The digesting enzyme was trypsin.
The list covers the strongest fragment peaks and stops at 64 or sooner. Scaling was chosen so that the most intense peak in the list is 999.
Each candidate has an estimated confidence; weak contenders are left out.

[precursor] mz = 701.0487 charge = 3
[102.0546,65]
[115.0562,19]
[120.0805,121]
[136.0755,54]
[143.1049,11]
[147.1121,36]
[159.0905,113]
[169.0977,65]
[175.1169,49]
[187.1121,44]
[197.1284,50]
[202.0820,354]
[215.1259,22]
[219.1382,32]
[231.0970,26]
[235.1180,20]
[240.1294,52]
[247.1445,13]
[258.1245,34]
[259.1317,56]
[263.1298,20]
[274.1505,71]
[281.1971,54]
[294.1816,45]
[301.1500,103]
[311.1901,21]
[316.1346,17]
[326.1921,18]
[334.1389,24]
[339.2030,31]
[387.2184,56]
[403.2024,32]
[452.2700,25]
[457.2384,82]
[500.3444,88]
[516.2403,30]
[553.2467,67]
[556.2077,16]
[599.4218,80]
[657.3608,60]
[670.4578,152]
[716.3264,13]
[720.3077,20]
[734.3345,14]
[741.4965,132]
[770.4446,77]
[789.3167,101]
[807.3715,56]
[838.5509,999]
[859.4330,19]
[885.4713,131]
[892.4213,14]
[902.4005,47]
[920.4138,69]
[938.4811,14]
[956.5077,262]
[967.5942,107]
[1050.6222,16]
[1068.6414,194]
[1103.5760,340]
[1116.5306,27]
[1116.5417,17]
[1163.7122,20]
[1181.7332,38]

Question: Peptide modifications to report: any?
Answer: No, none.

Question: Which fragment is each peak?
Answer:
* 175.1169 = y1+
* 599.4218 = y5+
* 670.4578 = y6+
* 741.4965 = y7+
* 838.5509 = y8+
* 967.5942 = y9+
* 1068.6414 = y10+
* 1181.7332 = y11+
* 258.1245 = b2+
* 720.3077 = b6+
* 920.4138 = b8+
* 1050.6222 = y10-H2O+
* 1163.7122 = y11-H2O+
* 789.3167 = b7-H2O+
* 902.4005 = b8-H2O+
* 1116.5306 = b10-H2O+
* 892.4213 = a8+
* 169.0977 = int(PA)
* 231.0970 = int(TE)
* 334.1389 = int(ADF)
* 339.2030 = int(PAAV)
* 102.0546 = immonium E
* 120.0805 = immonium F
* 159.0905 = immonium W

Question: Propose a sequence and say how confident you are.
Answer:
  WAEADFSLLTEPAAVILVR (99%)

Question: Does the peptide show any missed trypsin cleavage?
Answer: Missed cleavages: none.

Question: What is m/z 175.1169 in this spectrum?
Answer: The ion observed at m/z 175.1169 is y1+. It represents the last residue (R), charge 1+.

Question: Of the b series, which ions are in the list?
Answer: b2, b6 and b8.